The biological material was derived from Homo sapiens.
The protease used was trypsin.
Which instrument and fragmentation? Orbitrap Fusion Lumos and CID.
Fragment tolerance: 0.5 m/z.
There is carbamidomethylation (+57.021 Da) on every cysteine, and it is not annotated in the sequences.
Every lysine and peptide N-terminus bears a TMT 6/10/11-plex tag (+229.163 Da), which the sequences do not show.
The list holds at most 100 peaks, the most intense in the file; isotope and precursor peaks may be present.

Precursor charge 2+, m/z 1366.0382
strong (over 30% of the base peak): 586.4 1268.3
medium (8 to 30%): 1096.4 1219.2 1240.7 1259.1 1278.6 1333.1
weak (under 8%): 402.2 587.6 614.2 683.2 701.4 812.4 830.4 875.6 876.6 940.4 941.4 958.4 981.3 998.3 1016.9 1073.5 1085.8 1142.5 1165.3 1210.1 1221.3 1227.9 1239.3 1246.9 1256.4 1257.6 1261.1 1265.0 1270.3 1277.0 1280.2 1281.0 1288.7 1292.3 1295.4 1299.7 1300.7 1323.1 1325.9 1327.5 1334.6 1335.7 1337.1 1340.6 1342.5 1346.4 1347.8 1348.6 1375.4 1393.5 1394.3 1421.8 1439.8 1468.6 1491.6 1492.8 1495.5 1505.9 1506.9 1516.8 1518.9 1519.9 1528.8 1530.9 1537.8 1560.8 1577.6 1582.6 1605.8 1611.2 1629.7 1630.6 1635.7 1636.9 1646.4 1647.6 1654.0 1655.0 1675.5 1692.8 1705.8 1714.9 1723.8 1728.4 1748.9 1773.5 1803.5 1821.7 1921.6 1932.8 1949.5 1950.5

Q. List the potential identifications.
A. GDPDS[Phospho]EADS[Phospho]IDS[Phospho]DQEDPLK [98%]

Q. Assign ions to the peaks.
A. 402.2 b2, 586.4 y3, 614.2 b4, 683.2 b5-H3PO4, 701.4 y4, 830.4 y5, 941.4 y6-NH3, 958.4 y6, 981.3 b7, 998.3 b8-H3PO4, 1073.5 y7, 1096.4 b8, 1142.5 y8-H3PO4, 1165.3 b9-H3PO4, 1240.7 y8, 1257.6 y9-H3PO4, 1278.6 b10-H3PO4, 1393.5 b11-H3PO4, 1394.3 b11-H3PO4 iso1, 1468.6 y10, 1491.6 b11, 1537.8 y11-H3PO4, 1635.7 y11, 1636.9 y11 iso1, 1675.5 b13-H3PO4, 1723.8 y13-H3PO4, 1773.5 b13, 1803.5 b14-H3PO4, 1821.7 y13

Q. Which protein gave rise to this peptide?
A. KAT8 regulatory NSL complex subunit 2 (KANSL2, Q9H9L4), residues 164 to 182.